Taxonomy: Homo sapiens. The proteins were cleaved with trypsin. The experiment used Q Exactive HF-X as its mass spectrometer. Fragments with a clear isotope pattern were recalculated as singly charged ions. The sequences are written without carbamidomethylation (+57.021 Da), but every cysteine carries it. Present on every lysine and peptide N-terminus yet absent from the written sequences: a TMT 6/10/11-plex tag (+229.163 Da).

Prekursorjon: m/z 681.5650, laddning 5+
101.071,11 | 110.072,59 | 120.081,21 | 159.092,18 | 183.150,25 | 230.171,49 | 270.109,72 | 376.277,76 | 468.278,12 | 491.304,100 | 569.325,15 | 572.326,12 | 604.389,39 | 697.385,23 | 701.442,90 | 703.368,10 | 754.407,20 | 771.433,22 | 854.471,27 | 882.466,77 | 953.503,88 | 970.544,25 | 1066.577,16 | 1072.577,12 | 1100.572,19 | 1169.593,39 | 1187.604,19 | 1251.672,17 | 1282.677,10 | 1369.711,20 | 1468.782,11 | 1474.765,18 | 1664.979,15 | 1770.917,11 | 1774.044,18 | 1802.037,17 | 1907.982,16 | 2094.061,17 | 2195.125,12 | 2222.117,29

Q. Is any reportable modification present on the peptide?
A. No, there is none to report.

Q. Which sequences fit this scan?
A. THTQGQAFSLSVFHHWQIVPGDPLDK - near certain

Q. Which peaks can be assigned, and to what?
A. 376.277 is y1+ | 491.304 is y2+ | 604.389 is y3+ | 701.442 is y4+ | 970.544 is y7+ | 1468.782 is y24++ | 468.278 is b2+ | 569.325 is b3+ | 697.385 is b4+ | 754.407 is b5+ | 882.466 is b6+ | 953.503 is b7+ | 1100.572 is b8+ | 1187.604 is b9+ | 1770.917 is b14+ | 1907.982 is b15+ | 2094.061 is b16+ | 2222.117 is b17+ | 1169.593 is b9-H2O+ | 1282.677 is b10-H2O+ | 1369.711 is b11-H2O+ | 854.471 is a6+ | 1072.577 is a8+ | 270.109 is PGD internal | 101.071 is imm(Q) | 110.072 is imm(H) | 120.081 is imm(F) | 159.092 is imm(W) | 230.171 is whole tag

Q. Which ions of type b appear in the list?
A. b2, b3, b4, b5, b6, b7, b8, b9, b14, b15, b16 and b17.

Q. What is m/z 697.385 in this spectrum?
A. The ion at m/z 697.385 is b4+, corresponding to the first 4 residues (THTQ), charge 1+.

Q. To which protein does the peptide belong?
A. 116 kDa U5 small nuclear ribonucleoprotein component (EFTUD2, Q15029), residues 889 to 914.

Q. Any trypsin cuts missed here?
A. No, none.